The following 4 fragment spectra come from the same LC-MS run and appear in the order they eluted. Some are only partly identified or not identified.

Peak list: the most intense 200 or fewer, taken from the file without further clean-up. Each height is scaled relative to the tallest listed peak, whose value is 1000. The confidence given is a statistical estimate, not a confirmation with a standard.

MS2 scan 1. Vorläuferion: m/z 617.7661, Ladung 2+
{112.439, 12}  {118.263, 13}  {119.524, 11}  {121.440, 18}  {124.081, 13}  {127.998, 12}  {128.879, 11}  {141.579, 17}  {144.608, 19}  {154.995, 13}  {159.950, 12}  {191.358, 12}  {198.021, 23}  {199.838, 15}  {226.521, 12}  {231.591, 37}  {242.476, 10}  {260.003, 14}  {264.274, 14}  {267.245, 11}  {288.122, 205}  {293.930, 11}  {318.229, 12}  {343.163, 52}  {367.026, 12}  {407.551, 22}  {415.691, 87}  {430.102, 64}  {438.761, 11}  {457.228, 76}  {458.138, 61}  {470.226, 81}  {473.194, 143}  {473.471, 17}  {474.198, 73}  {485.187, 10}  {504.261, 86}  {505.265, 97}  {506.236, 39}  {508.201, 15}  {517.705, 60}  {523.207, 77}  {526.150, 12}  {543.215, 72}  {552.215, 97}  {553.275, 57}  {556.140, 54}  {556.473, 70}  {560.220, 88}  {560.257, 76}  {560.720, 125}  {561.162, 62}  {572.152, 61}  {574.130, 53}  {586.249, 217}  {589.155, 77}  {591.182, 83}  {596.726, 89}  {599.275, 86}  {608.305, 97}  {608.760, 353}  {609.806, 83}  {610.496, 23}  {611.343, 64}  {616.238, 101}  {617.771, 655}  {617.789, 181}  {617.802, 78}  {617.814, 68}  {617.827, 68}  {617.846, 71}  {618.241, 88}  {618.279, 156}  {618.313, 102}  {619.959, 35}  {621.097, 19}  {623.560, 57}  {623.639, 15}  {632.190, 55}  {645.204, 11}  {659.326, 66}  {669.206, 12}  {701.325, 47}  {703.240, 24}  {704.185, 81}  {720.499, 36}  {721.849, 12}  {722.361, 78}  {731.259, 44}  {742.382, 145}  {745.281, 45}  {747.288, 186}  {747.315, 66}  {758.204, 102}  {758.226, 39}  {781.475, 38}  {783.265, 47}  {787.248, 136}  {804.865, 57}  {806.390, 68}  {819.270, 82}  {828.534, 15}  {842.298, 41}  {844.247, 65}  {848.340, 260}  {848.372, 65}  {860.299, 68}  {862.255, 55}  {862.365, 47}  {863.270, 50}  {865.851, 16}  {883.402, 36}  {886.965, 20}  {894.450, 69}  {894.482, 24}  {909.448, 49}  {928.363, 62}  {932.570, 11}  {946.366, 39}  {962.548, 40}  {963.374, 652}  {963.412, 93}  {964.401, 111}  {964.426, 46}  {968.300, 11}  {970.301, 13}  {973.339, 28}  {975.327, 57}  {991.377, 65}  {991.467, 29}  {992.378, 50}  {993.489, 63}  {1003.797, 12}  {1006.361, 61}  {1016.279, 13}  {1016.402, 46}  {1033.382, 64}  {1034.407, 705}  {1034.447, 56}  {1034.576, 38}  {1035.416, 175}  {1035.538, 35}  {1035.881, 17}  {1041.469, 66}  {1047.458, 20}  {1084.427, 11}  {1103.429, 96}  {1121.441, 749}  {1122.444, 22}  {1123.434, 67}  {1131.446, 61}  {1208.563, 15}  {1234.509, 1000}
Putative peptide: LSADTY(+79.97)EDLK (prob. 99%)
Elemental formula: C50H80N11O23P
Precursor mass error: +0.8 ppm
Matched intensity: 39%
Protein match: C-Maf-inducing protein (CMIP, Q8IY22)
Order taken from the database: L9-K10
Assignments: 470.23 b5-H2O+ | 504.26 y4+ | 517.71 y8++ | 552.22 y9-H2O++ | 608.76 parent-H2O++ | 731.26 b6+ | 747.29 y5+ | 842.30 b7-H2O+ | 848.34 y6+ | 860.30 b7+ | 963.37 y7+ | 975.33 b8+ | 1016.40 y8-H2O+ | 1034.41 y8+ | 1035.42 y8+ iso1 | 1103.43 y9-H2O+ | 1121.44 y9+ | 1122.44 y9+ iso1 | 1234.51 parent+

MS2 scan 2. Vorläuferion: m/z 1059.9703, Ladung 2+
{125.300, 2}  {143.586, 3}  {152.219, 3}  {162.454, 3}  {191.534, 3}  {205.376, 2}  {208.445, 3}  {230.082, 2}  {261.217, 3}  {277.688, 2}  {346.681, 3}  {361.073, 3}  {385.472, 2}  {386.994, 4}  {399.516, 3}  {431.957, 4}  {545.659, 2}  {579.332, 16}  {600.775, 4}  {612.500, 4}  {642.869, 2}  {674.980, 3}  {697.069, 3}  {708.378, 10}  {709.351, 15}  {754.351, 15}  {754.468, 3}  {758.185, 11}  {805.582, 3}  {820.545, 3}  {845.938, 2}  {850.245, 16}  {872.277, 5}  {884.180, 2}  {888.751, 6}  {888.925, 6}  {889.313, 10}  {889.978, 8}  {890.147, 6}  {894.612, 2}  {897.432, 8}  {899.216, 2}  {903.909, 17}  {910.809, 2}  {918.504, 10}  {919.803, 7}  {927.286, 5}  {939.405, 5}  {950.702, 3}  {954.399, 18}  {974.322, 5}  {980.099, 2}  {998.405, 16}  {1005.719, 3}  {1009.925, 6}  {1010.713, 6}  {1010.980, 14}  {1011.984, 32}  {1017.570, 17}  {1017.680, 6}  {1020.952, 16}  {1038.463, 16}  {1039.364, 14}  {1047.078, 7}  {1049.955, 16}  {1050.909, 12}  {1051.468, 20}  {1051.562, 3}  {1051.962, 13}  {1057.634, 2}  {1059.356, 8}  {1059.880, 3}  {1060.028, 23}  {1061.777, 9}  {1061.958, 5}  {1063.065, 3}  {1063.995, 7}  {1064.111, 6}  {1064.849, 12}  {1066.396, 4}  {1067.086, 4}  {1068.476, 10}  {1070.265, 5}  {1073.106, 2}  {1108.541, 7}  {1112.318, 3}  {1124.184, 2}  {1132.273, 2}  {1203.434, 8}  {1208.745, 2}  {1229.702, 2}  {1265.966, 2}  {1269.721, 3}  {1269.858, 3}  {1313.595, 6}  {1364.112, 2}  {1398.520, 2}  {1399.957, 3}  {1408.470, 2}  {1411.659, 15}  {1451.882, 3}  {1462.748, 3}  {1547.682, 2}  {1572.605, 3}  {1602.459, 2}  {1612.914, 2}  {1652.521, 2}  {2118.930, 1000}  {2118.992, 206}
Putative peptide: IVETHQPIVET(+79.97)Y(+79.97)YGPGR (prob. 25%); or IVETHQPIVET(+79.97)YY(+79.97)GPGR (prob. 25%); or IVETHQPIVETY(+79.97)Y(+79.97)GPGR (prob. 10%)
Assignments, taking the likeliest candidate: 708.38 b6+ | 918.50 b8+ | 1010.98 parent-H3PO4++ | 1017.57 b9+ | 1051.47 parent-NH3++ | 1051.96 parent-NH3++ iso1 | 1313.60 y11-H3PO4+ | 2118.93 parent+

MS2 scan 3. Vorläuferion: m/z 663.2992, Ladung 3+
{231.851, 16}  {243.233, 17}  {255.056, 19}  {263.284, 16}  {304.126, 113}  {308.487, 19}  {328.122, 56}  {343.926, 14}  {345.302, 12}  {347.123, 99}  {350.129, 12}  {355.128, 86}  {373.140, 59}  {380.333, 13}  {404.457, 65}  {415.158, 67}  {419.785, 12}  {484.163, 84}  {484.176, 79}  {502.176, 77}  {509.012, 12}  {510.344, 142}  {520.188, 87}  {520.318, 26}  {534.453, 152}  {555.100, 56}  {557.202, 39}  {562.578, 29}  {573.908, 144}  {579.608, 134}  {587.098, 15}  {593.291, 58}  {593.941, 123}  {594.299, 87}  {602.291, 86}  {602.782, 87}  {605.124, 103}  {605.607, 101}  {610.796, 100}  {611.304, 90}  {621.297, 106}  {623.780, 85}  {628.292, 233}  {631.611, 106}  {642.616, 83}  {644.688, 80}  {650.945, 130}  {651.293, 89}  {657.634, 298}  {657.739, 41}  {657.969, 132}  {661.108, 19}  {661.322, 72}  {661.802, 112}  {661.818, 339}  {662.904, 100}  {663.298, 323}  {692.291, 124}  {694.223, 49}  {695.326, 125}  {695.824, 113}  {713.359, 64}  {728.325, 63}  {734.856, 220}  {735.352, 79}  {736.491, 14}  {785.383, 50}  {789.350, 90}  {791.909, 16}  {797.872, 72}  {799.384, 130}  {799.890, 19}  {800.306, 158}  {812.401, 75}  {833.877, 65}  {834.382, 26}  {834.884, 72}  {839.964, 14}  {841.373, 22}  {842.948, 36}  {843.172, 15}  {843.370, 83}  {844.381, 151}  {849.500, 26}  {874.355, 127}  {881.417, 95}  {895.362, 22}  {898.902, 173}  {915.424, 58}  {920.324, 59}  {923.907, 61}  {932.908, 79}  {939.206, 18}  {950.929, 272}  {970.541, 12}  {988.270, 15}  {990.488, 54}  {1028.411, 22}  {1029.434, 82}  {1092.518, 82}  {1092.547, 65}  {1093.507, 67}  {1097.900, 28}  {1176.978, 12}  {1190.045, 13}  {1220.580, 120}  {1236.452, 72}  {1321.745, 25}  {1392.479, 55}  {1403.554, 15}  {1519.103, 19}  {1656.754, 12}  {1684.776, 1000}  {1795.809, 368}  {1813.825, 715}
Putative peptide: SSESEFTQY(+79.97)TTHHILK (prob. 99%)
Elemental formula: C84H127N22O32P
Precursor mass error: +1.7 ppm
Matched intensity: 43%
Protein match: Protein ITPRID2 (ITPRID2, P28290)
Order taken from the database: T10-H12, H13-K16
Assignments: 373.14 b4-H2O+ | 502.18 b5-H2O+ | 510.34 y4+ | 520.19 b5+ | 602.29 y9-NH3++ | 610.80 y9++ | 657.63 parent-NH3+++ | 657.97 parent-NH3+++ iso1 | 661.32 y10++ | 663.30 parent+++ | 734.86 y11++ | 735.35 y11++ iso1 | 799.38 y12++ | 799.89 y12++ iso1 | 833.88 y13-H2O++ | 834.38 y13-H2O++ iso1 | 849.50 y7+ | 898.90 y14-NH3++ | 950.93 y15++ | 1092.52 y8+ | 1220.58 y9+ | 1684.78 y13+ | 1795.81 y14-H2O+ | 1813.83 y14+

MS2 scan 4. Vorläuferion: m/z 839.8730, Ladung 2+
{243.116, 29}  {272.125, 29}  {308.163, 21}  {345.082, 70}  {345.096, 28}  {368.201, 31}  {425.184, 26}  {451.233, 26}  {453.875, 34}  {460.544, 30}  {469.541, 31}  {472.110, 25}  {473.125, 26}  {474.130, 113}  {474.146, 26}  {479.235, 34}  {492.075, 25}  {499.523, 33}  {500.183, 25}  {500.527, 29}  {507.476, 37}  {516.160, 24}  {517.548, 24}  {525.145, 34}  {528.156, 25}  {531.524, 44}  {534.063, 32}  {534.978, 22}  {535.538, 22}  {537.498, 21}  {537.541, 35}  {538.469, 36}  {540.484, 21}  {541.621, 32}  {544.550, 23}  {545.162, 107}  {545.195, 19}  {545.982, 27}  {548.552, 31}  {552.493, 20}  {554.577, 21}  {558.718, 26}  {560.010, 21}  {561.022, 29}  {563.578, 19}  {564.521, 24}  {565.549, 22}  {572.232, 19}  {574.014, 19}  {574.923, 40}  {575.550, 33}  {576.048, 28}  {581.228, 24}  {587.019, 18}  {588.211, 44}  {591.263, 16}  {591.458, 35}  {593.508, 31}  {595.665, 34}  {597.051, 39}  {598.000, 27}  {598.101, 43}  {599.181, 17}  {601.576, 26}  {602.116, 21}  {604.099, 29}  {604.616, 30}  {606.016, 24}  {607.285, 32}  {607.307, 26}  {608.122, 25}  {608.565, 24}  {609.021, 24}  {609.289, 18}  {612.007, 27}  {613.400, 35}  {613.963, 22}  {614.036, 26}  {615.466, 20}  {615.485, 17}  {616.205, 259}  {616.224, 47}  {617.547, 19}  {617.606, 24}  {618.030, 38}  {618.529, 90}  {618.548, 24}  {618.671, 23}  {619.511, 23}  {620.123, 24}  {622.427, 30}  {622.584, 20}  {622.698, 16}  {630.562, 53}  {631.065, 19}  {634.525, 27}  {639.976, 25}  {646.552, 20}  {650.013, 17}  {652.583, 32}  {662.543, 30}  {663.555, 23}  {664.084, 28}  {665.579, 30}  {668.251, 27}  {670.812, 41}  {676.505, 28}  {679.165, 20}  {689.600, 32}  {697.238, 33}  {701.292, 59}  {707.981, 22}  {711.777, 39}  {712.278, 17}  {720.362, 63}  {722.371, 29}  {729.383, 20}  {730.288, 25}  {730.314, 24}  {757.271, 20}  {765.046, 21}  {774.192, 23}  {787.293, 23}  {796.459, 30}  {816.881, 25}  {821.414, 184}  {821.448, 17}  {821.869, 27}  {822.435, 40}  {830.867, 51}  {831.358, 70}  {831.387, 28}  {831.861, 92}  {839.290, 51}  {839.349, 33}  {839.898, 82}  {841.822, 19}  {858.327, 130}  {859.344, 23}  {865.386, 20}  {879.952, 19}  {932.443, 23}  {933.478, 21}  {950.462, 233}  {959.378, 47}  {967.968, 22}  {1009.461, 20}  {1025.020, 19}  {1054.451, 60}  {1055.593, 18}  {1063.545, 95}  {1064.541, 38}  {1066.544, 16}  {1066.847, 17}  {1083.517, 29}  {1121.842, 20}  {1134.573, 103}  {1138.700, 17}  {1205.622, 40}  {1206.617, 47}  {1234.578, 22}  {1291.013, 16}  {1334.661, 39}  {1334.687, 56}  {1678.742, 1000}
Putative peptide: TY(+79.97)EAALETIQNMSK (prob. 99%)
Elemental formula: C68H112N17O28PS
Precursor mass error: -0.4 ppm
Matched intensity: 43%
Protein match: 26S proteasome non-ATPase regulatory subunit 11 (PSMD11, O00231)
Order taken from the database: T1-Y2, N11-K14
Assignments: 272.13 int. EAA | 345.08 b2+ | 474.13 b3+ | 479.24 y4+ | 545.16 b4+ | 607.29 y5+ | 616.21 b5+ | 720.36 y6+ | 821.41 y7+ | 830.87 parent-H2O++ | 831.36 parent-NH3++ | 831.86 parent-NH3++ iso1 | 858.33 b7+ | 932.44 y8-H2O+ | 950.46 y8+ | 959.38 b8+ | 1054.45 b9-H2O+ | 1063.55 y9+ | 1064.54 y9+ iso1 | 1134.57 y10+ | 1205.62 y11+ | 1206.62 y11+ iso1 | 1334.66 y12+ | 1678.74 parent+

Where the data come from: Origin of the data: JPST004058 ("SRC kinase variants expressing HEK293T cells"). In terms of species, the sample is from Homo sapiens. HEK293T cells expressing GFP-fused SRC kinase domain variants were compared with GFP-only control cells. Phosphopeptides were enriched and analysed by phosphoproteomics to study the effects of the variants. The sample: strain: HEK293T; material: cell lysate; extract: TiO2 phosphopeptide enrichment. The peptides result from digestion with trypsin.